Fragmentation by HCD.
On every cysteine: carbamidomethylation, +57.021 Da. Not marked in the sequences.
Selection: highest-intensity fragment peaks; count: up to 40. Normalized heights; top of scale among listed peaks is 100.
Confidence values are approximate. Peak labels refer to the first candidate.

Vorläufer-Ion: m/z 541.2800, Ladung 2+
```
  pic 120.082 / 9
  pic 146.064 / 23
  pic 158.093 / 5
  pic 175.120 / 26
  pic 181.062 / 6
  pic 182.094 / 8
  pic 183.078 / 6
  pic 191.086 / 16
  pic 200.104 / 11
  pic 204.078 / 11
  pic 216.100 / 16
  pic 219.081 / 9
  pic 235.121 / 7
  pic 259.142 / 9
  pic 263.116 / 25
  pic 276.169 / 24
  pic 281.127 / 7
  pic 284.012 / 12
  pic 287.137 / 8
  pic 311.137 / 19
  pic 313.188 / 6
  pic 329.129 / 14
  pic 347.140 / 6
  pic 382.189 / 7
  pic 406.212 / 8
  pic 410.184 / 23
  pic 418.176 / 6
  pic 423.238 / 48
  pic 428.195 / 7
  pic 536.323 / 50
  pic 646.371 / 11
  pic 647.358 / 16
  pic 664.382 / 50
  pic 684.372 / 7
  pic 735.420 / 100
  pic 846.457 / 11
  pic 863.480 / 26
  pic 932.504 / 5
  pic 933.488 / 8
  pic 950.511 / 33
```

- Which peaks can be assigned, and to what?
  175.120 -> y1+, 276.169 -> y2+, 423.238 -> y3+, 536.323 -> y4+, 664.382 -> y5+, 735.420 -> y6+, 863.480 -> y7+, 950.511 -> y8+, 219.081 -> b2+, 347.140 -> b3+, 418.176 -> b4+, 158.093 -> y1-NH3+, 259.142 -> y2-NH3+, 406.212 -> y3-NH3+, 646.371 -> y5-H2O+, 647.358 -> y5-NH3+, 846.457 -> y7-NH3+, 932.504 -> y8-H2O+, 933.488 -> y8-NH3+, 329.129 -> b3-H2O+, 191.086 -> a2+, 200.104 -> int(QA), 216.100 -> int(SQ), 287.137 -> int(SQA), 313.188 -> int(AQL), 120.082 -> imm(F)

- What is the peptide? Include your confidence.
  MSQAQLFTR [firm, 99%]

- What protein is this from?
  Acyl-coenzyme A thioesterase THEM4 (THEM4, Q5T1C6), residues 105 to 113.

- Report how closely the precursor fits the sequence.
  Theoretical m/z = 541.2766, thus error = +6.3 ppm.

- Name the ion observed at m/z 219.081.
  The ion b2+ accounts for m/z 219.081: the first 2 residues (MS), charge 1+.

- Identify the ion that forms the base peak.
  m/z 735.420 is identified as y6+, representing the last 6 residues (AQLFTR), charge 1+.